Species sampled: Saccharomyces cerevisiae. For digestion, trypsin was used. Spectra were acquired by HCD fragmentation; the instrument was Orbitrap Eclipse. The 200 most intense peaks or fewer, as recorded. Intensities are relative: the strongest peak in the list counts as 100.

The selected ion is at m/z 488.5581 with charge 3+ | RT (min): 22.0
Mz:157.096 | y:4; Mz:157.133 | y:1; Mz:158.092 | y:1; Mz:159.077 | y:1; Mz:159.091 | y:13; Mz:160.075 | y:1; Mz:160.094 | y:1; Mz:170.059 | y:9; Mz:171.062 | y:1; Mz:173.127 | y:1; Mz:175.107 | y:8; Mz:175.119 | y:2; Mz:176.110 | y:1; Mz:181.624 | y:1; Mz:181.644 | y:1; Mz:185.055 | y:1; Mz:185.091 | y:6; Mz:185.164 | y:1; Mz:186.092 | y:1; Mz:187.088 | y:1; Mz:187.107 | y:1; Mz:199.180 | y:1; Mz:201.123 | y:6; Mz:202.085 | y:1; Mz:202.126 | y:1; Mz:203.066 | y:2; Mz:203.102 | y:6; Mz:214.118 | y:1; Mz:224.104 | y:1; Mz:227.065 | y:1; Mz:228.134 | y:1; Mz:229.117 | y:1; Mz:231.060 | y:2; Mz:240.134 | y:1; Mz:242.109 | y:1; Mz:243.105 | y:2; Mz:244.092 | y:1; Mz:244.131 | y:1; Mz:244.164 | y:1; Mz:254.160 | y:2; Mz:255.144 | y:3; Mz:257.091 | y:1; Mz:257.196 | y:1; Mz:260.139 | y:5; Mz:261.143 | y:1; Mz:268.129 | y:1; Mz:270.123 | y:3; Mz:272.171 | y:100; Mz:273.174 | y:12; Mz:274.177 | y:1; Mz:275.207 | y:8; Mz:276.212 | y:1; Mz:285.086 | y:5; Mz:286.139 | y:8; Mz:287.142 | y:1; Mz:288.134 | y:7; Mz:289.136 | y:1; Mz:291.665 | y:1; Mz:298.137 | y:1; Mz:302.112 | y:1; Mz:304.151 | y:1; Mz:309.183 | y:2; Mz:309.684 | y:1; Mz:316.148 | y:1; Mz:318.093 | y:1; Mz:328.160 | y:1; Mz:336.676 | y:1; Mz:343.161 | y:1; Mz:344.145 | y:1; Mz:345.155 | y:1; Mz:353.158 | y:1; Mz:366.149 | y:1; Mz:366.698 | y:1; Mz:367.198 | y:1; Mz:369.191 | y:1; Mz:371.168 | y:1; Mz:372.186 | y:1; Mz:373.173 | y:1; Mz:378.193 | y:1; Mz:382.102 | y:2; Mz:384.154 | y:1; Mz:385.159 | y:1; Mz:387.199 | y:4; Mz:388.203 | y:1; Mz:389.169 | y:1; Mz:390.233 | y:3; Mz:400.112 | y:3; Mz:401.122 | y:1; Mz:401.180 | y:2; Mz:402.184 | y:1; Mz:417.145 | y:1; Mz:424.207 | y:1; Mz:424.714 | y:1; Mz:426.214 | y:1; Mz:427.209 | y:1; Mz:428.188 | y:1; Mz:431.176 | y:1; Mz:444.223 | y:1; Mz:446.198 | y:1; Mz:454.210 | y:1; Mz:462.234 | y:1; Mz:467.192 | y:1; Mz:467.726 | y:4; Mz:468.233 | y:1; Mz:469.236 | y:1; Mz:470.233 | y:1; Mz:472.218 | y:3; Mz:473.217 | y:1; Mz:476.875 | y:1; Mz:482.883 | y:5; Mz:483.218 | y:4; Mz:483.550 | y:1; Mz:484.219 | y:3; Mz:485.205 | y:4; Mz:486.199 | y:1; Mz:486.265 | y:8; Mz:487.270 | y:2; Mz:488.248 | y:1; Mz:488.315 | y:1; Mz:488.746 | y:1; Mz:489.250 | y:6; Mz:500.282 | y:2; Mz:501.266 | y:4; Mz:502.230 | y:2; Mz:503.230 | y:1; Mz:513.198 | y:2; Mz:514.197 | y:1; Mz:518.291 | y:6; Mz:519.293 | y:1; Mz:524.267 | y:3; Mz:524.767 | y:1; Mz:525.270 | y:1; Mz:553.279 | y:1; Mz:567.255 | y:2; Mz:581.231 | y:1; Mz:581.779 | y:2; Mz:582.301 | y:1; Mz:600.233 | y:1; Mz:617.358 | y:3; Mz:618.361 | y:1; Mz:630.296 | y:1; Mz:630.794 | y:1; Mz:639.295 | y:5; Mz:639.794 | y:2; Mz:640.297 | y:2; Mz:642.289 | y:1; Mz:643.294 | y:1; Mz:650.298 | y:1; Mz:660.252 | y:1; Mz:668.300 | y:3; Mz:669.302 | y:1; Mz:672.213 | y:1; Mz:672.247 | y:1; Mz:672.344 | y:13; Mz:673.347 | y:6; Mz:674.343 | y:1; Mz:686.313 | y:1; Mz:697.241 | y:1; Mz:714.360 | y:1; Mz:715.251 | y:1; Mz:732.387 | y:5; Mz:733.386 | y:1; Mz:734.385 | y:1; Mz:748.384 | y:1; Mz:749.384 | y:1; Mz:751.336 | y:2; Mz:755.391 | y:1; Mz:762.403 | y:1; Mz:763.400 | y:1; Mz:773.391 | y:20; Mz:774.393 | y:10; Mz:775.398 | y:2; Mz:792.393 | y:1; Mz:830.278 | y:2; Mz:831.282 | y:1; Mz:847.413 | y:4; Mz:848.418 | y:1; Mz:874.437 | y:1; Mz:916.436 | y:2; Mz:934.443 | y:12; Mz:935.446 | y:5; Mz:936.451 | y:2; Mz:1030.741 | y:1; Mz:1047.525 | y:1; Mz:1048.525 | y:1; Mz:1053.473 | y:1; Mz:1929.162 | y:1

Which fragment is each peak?
* 159.09 = Imm-W
* 160.09 = Imm-W+i
* 187.11 = y3-NH3²⁺
* 257.20 = y2-H2O
* 275.21 = y2
* 276.21 = y2+i
* 298.14 = int(DIS-H2O)
* 302.11 = b2
* 309.18 = y5²⁺
* 309.68 = y5²⁺+i
* 316.15 = int(DIS)
* 318.09 = int(SDD)
* 343.16 = int(DVQ)
* 344.15 = int(DDI)
* 366.70 = y6²⁺
* 367.20 = y6²⁺+i
* 372.19 = int(QDK)
* 390.23 = y3
* 424.21 = y7²⁺
* 431.18 = int(DDIS)
* 467.73 = y8²⁺
* 482.88 = precursor-NH3³⁺
* 483.22 = precursor-NH3³⁺+i
* 483.55 = precursor-NH3³⁺+2i
* 500.28 = y4-H2O
* 501.27 = y4-NH3
* 518.29 = y4
* 519.29 = y4+i
* 524.27 = y9²⁺
* 524.77 = y9²⁺+i
* 525.27 = y9²⁺+2i
* 581.78 = y10²⁺
* 617.36 = y5
* 618.36 = y5+i
* 639.30 = y11²⁺
* 639.79 = y11²⁺+i
* 640.30 = y11²⁺+2i
* 732.39 = y6
* 733.39 = y6+i
* 734.39 = y6+2i
* 847.41 = y7
* 848.42 = y7+i
* 916.44 = y8-H2O
* 934.44 = y8
* 935.45 = y8+i
* 936.45 = y8+2i
* 1047.53 = y9
* 1048.53 = y9+i

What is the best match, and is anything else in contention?
  WDDISDDVQDKK (confidence 99%)

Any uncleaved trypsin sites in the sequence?
1 in total, after K11.